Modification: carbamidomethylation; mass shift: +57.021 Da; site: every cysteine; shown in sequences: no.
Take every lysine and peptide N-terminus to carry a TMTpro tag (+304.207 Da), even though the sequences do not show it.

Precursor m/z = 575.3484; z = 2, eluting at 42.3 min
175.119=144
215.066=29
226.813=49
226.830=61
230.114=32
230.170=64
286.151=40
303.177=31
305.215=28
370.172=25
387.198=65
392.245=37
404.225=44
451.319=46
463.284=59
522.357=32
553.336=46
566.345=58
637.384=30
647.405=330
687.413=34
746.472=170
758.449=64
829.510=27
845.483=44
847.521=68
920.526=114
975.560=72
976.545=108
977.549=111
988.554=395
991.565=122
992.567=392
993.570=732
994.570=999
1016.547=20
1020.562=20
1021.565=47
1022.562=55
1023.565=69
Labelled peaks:
647.405: b4
746.472: b5
175.119: y1
847.521: b6
387.198: y3-17
758.449: y7
463.284: b2
566.345: prec-18(2+)
404.225: y3
286.151: y2-17
392.245: b1
687.413: y6
303.177: y2
305.215: tag ion
829.510: b6-18
Best candidate: SALAVTQR
Posterior probability: 99%
PTMs: only the fixed ones
Chemical formula: C43[13C]7H89N13[15N]2O15
Calculated monoisotopic mass: 1148.6838 Da
Intensity explained: 24%
Organism: Bdellovibrio bacteriovorus
Observed mass: 1148.682 Da

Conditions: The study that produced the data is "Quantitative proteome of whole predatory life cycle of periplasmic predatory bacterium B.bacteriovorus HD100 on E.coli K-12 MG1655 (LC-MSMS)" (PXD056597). Organism(s): Bdellovibrio bacteriovorus HD100. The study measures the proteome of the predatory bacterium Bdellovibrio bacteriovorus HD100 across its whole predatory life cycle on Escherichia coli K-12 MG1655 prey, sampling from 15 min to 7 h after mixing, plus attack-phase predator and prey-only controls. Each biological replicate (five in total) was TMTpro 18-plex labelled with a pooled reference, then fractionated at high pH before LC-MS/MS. Experimental condition: strain: HD100 and K-12 MG1655; material: cell pellet; genotype: wild type; medium: Ca/HEPES buffer. Proteolysis: trypsin. The mass spectrometer was Orbitrap Fusion Lumos.